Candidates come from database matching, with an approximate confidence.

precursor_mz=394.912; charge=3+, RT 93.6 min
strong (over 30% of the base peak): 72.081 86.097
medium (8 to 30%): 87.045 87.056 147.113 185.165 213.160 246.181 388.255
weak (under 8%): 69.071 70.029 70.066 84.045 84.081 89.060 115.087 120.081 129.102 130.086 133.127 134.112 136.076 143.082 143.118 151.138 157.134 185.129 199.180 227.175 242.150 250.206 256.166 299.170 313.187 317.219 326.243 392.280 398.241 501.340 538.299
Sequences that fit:
- VLIANNGIAAVK: 99%
Measured neutral mass: 1181.714 Da
Annotated peaks: V immonium = 72.081, K-NH3 immonium = 84.081, L/I immonium = 86.097, N immonium = 87.056, internal AA-CO = 115.087, y_1-H2O+ = 129.102, y_1-NH3+ = 130.086, internal AA = 143.082, y_1+ = 147.113, internal IA-CO = 157.134, internal IA = 185.129, a_2+ = 185.165, internal LI-CO = 199.180, b_2+ = 213.160, internal LI = 227.175, internal GIA = 242.150, y_2+ = 246.181, internal IAA = 256.166, internal IAN = 299.170, internal GIAA = 313.187, y_3+ = 317.219, b_3+ = 326.243, y_4+ = 388.255, y_5+ = 501.340

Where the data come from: The sample was prepared from Homo sapiens. Human cells expressing GFP-tagged or BirA*-tagged MCM2-7; GFP affinity purification or streptavidin pulldown of biotinylated proteins, tryptic digestion, LC-MS/MS on a Q Exactive. Conditions of this sample: method: BioID (BirA* proximity labelling, streptavidin pulldown); treatment: bait MCM2. Proteolytic enzyme: trypsin. The method of fragmentation was HCD.